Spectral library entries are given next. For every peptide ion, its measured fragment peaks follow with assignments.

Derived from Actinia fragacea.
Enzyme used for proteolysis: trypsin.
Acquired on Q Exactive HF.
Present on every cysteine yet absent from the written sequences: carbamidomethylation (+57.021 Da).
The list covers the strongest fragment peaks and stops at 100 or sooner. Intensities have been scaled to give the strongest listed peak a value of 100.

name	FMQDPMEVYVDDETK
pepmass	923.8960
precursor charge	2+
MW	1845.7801
mz, rel_int, annotation
101.0711, 26, Imm-Q
104.0529, 9, Imm-M
110.0713, 3, 
117.2801, 3, 
120.0807, 23, Imm-F
127.0227, 3, 
129.1022, 3, y1-H2O+
130.0859, 4, y1-NH3+
133.0427, 6, 
136.0754, 9, Imm-Y
147.1125, 7, y1+
153.1017, 3, 
155.0810, 4, 
185.0919, 3, 
198.0864, 4, 
201.1052, 5, internal PM-CO
203.1174, 42, 
216.0971, 4, internal QD-CO
226.0815, 4, 
227.0655, 9, 
229.1001, 8, internal PM
244.0923, 31, internal QD
246.1265, 19, 
248.1601, 13, y2+
251.1206, 65, a2+
251.1357, 3, 
258.0891, 3, 
260.1057, 8, internal MQ
261.0892, 3, internal ME
274.1208, 6, 
279.1156, 27, b2+
296.1429, 3, 
318.1446, 3, 
324.1176, 5, 
335.1697, 3, 
357.1577, 8, 
358.1056, 3, 
358.1418, 20, internal PME
359.1909, 6, y3-H2O+
373.1150, 10, 
375.1317, 17, internal MQD
375.1688, 6, 
377.2018, 5, y3+
379.1575, 3, 
403.1291, 3, 
407.1741, 12, b3+
428.1936, 5, 
446.2021, 11, 
457.2104, 10, internal PMEV
473.1686, 6, internal DPME
492.2292, 11, y4+
522.2000, 16, b4+
554.2585, 5, 
560.2171, 3, 
572.2358, 6, 
584.1987, 5, 
605.8259, 3, 
607.2551, 23, y5+
620.2719, 5, internal PMEVY
622.2292, 3, 
663.2981, 10, y11++
682.2825, 3, 
683.2641, 3, 
691.3489, 4, 
706.3232, 22, y6+
719.3380, 4, internal PMEVYV
723.2778, 3, 
735.3026, 5, 
740.3107, 6, 
775.8318, 8, y13-H2O++
834.3646, 8, 
835.3575, 4, 
851.3681, 3, y7-H2O+
869.3858, 49, y7+
891.4008, 3, 
892.3905, 5, 
901.3907, 4, 
939.9316, 3, 
942.4170, 3, 
949.3877, 6, 
968.4543, 30, y8+
1043.5111, 8, 
1064.4119, 3, 
1078.4340, 3, 
1079.4779, 4, y9-H2O+
1093.5123, 3, 
1097.4976, 20, y9+
1107.5077, 7, 
1162.0266, 3, 
1210.6523, 3, 
1228.5334, 9, y10+
1307.5686, 4, y11-H2O+
1325.5907, 100, y11+
1440.6150, 24, y12+
1454.7585, 4, 
1550.6381, 3, 
1551.6372, 12, y13-NH3+
1568.6692, 6, y13+
1742.2273, 3, 
1876.8605, 4, 
Estimated probability: 0.99